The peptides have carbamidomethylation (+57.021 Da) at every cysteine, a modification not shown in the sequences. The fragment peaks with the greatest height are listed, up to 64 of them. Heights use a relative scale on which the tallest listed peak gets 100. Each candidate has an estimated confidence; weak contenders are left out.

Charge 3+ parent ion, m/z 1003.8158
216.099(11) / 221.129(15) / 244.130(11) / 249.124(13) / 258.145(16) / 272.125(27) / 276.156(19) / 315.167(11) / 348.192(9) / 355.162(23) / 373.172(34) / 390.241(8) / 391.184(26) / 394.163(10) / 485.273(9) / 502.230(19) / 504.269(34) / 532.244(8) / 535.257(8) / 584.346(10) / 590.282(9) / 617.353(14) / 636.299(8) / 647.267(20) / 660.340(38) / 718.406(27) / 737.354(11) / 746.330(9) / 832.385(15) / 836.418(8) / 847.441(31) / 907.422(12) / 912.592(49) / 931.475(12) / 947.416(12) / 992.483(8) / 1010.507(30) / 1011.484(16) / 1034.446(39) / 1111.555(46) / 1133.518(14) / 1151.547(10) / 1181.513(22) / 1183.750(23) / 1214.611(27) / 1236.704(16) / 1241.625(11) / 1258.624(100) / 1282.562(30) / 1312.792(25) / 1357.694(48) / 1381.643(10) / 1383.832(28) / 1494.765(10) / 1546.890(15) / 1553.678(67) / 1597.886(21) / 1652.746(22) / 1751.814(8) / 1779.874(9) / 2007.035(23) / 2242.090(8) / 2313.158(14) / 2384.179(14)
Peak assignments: 276.156: y2 | 391.184: y3 | 504.269: y4 | 617.353: y5 | 718.406: y6 | 847.441: y7 | 1010.507: y8 | 1111.555: y9 | 1258.624: y10 | 1357.694: y11 | 272.125: b3 | 373.172: b4 | 907.422: b9 | 1151.547: b11 | 1553.678: b15 | 1652.746: b16 | 1751.814: b17 | 258.145: y2-H2O | 355.162: b4-H2O | 502.230: b5-H2O | 244.130: a3 | 221.129: TF-CO internal | 249.124: TF internal | 348.192: VTF internal | 394.163: TYE internal | 532.244: PFTAD internal | 647.267: PFTADD internal
Top hit: DGVTFSDGKPFTADDVVFTYETILDEK (almost certain, 99%)
Modified residues: none | Chemical formula: C136H201N29O48 | Calculated monoisotopic mass: 3008.4179 Da | Share of listed intensity explained: 53% | Cleavages seen: 15 of 26 | Organism: Streptomyces rimosus | Precursor neutral mass: 3008.426 Da

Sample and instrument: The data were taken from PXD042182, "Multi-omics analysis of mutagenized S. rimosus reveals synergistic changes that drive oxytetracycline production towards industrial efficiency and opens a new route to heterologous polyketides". Source organism: Streptomyces rimosus subsp. rimosus. Sample conditions: material: cells. Proteins were proteolysed with trypsin. MS used: Q Exactive HF. Charge deconvolution was applied to those fragments whose charge was readable.